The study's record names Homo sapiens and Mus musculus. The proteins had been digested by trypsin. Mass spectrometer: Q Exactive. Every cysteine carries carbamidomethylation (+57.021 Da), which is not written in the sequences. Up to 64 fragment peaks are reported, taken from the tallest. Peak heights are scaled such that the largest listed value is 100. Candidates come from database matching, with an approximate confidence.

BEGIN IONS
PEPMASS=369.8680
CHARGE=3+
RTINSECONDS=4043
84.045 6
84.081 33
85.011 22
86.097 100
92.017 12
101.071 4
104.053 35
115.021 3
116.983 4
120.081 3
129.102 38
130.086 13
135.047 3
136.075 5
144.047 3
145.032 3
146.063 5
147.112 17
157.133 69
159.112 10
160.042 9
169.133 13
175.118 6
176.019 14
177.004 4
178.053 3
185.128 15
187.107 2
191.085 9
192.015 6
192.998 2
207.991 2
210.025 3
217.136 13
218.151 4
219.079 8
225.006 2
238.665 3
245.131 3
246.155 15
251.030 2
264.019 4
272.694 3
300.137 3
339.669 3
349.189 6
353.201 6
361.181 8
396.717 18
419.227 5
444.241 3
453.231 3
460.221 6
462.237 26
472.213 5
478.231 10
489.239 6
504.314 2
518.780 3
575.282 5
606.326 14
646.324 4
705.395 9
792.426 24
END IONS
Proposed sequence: ALMSVKEMAK (secure, 99%)
Precursor error: -0.6 ppm
Bond coverage: 9 of 9
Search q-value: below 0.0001
Measured neutral mass: 1106.582 Da
Peaks accounted for: imm(E-H2O) (84.05), imm(K-NH3) (84.08), imm(L/I) (86.10), imm(M) (104.05), y1-H2O (129.10), y1-NH3 (130.09), y1 (147.11), a2 (157.13), int. SV-CO (159.11), b2 (185.13), int. SV (187.11), int. MS-CO (191.09), int. LM-CO (217.14), y2 (218.15), int. MS (219.08), int. LM (245.13), y3 (349.19), y6++ (353.20), y7++ (396.72), int. SVKE (444.24), y8-H2O++ (453.23), y4-H2O (460.22), y8++ (462.24), y4 (478.23), y9++ (518.78), y5 (606.33), y6 (705.40), y7 (792.43)